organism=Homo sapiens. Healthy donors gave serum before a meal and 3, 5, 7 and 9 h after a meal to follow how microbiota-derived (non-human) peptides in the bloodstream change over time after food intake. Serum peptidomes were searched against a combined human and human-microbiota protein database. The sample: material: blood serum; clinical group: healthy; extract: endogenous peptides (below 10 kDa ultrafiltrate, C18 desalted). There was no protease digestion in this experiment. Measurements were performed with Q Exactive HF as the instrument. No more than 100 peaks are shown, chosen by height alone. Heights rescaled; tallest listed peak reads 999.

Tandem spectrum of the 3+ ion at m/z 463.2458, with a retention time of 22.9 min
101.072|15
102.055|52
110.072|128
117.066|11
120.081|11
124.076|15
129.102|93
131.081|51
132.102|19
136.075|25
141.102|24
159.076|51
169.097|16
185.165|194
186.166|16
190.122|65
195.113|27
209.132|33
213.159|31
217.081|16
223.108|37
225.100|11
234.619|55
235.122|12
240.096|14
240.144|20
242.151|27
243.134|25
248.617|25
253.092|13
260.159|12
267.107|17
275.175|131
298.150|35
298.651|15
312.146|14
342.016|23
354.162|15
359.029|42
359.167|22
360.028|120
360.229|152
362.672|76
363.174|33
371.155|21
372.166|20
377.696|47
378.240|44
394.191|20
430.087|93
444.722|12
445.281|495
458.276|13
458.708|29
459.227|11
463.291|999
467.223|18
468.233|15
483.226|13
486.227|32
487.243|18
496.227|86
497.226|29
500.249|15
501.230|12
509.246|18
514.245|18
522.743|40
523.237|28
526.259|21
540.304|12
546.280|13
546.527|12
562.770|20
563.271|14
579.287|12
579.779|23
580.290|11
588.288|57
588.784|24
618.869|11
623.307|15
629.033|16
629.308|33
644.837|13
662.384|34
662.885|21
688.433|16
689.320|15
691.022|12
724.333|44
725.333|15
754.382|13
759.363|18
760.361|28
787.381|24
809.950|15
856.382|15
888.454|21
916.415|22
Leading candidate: VISAEKAYHEQL (0.99)
Modifications: none; Molecular formula: C62H98N16O20; Precursor mass error: +0.9 ppm; Explained intensity: 18%; Bond coverage: 9 of 11; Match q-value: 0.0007; Neutral mass: 1386.716 Da
Fragment matches: a2+ = 185.17, immonium H = 110.07, y10++ = 588.29, immonium E = 102.06, b2+ = 213.16, y6+ = 760.36, y2-H2O+ = 242.15, immonium Y = 136.08, y2-NH3+ = 243.13, y10++ M+1 = 588.78, y10-NH3++ = 579.78, y7+ = 888.45, y4+ = 526.26, y6-NH3++ = 372.17, y1+ = 132.10, y8++ = 509.25, a2+ M+1 = 186.17, y5+ = 689.32, immonium Q = 101.07, y8-H2O++ = 500.25, y11++ = 644.84, y2+ = 260.16, y10-H2O++ = 579.29
Probably mixed in: SRDHLDPASDVRDDHL/4 at m/z 462.72, with b3+ = 359.17, b4+ = 496.23, b6+ = 724.33, y6+ = 754.38